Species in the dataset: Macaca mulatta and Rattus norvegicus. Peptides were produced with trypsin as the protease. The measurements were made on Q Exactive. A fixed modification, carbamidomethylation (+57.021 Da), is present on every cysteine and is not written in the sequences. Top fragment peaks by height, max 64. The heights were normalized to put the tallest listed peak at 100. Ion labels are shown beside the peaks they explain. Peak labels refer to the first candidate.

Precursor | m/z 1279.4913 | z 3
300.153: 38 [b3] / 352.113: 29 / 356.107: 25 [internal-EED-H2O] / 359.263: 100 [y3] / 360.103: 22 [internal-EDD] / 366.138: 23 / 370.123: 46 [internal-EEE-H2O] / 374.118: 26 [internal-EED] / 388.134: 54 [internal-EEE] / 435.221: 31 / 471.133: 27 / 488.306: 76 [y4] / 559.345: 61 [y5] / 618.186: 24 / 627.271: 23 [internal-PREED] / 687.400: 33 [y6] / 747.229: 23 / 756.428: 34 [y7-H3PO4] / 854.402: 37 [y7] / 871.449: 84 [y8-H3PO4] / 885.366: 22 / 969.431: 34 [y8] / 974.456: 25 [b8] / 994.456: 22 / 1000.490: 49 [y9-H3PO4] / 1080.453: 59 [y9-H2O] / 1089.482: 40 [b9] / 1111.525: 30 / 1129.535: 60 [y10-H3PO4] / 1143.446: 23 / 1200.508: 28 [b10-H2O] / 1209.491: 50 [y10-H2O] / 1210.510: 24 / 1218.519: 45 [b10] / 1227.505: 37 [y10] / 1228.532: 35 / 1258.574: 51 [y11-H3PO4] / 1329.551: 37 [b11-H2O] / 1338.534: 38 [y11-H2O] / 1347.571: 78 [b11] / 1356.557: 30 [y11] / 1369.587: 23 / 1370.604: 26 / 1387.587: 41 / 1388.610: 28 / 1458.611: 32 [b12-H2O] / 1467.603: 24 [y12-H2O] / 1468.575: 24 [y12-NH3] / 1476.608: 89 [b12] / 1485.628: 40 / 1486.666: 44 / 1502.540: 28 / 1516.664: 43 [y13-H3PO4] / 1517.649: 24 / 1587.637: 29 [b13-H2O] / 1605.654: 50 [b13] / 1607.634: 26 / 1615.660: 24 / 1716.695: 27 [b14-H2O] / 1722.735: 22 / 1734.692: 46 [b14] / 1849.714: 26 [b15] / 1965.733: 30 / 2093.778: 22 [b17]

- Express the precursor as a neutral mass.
  That works out to 3835.452 Da: (m/z − 1.00728) × 3.

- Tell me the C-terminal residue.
  K = lysine.

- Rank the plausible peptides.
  {"ELGYPREEDEEEEEDDEEEEEEEDS[Phospho]QAEVLK": "99%"}

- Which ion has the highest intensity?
  The ion observed at m/z 359.263 is y3. It represents the last 3 residues (VLK), charge 1+.

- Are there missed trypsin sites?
  1, on the C-terminal side of R6.

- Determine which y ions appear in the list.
  y3, y4, y5, y6, y7, y8, y10 and y11.

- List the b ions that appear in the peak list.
  b3, b8, b9, b10, b11, b12, b13, b14, b15 and b17.